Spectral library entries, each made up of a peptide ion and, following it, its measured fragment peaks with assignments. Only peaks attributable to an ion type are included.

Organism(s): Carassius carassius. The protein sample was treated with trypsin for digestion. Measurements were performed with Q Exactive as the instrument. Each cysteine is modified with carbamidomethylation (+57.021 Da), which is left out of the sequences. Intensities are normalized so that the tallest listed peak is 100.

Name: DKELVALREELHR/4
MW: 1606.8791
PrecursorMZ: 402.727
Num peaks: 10
175.119 8 y(1)
226.119 2 b(2)-18
312.178 5 y(2)
373.171 3 b(3)
467.767 2 y(7)-18^2+
486.257 4 b(4)
683.341 2 y(5)
952.534 22 y(7)
1023.568 100 y(8)
1122.631 33 y(9)
Assignment confidence: 99%

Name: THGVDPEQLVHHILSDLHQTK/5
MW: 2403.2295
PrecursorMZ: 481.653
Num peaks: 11
239.114 28 b(2)
296.136 10 b(3)
313.685 34 y(5)^2+
395.201 17 b(4)
476.598 16 y(12)^3+
492.220 18 b(5)-18
510.230 100 b(5)
514.284 14 y(13)^3+
664.849 15 y(11)^2+
736.324 13 b(7)
828.416 17 y(7)
Assignment confidence: 99%

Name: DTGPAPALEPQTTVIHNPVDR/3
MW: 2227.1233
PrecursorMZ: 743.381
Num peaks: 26
155.081 2 internal-GP
169.097 4 internal-PA
175.119 3 y(1)
226.119 3 internal-PQ
256.093 2 b(3)-18
282.181 3 internal-PAL
371.156 2 b(4)
411.224 5 internal-PALE
424.181 3 b(5)-18
442.194 5 b(5)
486.269 4 y(4)
600.313 3 y(5)
737.369 7 y(6)
850.449 8 y(7)
949.523 2 y(8)
978.014 1 y(18)^2+
1050.569 3 y(9)
1151.619 2 y(10)
1376.729 51 y(12)
1487.750 7 y(13)-18
1505.764 5 y(13)
1618.843 6 y(14)
1689.883 7 y(15)
1769.926 3 y(16)-17
1786.942 100 y(16)
1857.986 3 y(17)
Assignment confidence: 99%